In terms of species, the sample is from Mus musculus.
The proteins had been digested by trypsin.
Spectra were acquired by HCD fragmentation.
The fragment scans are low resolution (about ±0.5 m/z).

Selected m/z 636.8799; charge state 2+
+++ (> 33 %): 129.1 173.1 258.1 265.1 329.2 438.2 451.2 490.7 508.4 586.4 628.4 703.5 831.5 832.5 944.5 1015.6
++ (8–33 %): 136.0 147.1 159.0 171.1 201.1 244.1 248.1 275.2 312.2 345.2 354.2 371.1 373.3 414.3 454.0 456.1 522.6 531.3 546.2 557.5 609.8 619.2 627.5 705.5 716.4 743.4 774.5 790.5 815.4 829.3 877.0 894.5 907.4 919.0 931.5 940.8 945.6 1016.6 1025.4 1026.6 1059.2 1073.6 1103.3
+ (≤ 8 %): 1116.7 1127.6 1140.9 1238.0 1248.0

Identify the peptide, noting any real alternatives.
TGVAIGGIVKETK, very high

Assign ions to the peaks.
y1 at 147.1; y2 at 248.1; y7 at 774.5; y8 at 831.5; y9 at 944.5; y10 at 1015.6; y10²⁺ at 508.4; y12²⁺ at 586.4; b2 at 159.0; b3 at 258.1; b4 at 329.2; y1-H2O at 129.1; b4-NH3 at 312.2; a5 at 414.3; y8 M+1 at 832.5; y9 M+1 at 945.6; y10 M+1 at 1016.6

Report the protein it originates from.
Unconventional myosin-VIIb (Myo7b, Q99MZ6), residues 20 to 32.

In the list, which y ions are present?
y1, y2, y7, y8, y9, y10 and y12.

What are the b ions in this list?
b2, b3 and b4.

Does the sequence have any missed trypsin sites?
Missed cleavages: 1; C-terminal to K10.